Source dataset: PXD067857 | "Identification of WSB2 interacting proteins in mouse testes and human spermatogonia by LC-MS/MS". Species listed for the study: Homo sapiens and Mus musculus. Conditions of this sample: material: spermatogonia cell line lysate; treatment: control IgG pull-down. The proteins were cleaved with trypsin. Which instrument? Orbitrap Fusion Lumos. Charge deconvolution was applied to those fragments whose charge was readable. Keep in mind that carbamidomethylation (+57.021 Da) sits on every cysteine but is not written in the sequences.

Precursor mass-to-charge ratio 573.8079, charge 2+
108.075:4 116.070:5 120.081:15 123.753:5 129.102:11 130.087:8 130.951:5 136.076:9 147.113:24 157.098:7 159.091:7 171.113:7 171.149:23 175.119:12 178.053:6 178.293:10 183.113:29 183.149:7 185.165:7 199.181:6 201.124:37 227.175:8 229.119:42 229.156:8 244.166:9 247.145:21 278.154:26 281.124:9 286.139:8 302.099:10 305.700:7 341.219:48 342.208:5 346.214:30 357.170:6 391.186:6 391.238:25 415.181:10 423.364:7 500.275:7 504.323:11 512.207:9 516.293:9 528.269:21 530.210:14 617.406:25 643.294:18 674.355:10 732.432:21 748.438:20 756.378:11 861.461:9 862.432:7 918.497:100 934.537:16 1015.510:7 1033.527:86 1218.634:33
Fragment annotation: y1+ +K at 147.113; y2+ +M at 278.154; y3+ +L at 391.238; y4+ +L at 504.323; y6+ +VE at 732.432; b4+ at 415.181; b6+ +VE at 643.294; b7+ +L at 756.378; y1-H2O+ at 129.102; y1-NH3+ at 130.087
Peptide matches: {"[+26.0157]-DVSSVELLMK": "probable"}
Mods: an acetaldehyde adduct on the N-terminus; Matched intensity: 17%; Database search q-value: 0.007; Protein: Spectrin beta chain, erythrocytic (SPTB, P11277); Organism: Homo sapiens